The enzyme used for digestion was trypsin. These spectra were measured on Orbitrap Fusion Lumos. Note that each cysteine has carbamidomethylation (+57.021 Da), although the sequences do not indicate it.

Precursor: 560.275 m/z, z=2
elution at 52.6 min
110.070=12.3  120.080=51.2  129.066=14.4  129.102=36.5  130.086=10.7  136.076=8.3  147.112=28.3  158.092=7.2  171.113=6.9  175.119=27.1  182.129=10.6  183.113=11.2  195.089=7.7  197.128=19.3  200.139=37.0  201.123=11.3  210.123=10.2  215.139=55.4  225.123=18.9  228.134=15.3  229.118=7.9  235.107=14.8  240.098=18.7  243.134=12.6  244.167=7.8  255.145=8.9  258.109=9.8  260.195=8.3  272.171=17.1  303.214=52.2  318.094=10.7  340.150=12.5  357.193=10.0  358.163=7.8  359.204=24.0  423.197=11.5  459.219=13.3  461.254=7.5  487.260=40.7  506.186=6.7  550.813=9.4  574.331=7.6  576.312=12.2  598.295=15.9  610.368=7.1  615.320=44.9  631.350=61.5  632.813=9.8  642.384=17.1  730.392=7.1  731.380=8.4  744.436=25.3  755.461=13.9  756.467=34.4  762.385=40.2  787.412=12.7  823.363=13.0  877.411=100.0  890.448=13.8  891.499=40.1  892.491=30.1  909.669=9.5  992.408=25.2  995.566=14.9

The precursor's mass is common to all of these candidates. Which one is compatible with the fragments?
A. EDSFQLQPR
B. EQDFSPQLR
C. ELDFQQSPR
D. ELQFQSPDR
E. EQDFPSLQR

ELDFQQSPR, candidate C. In terms of matched b and y ions, the counts are 2 for A, 2 for B, 9 for C, 3 for D and 2 for E.

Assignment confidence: 99%
Annotated peaks: 120.080 imm. F, 158.092 y1-NH3, 175.119 y1, 215.139 a2, 225.123 b2-H2O, 243.134 b2, 255.145 y2-NH3, 272.171 y2, 340.150 b3-H2O, 358.163 b3, 359.204 y3, 487.260 y4, 598.295 y5-NH3, 615.320 y5, 762.385 y6, 877.411 y7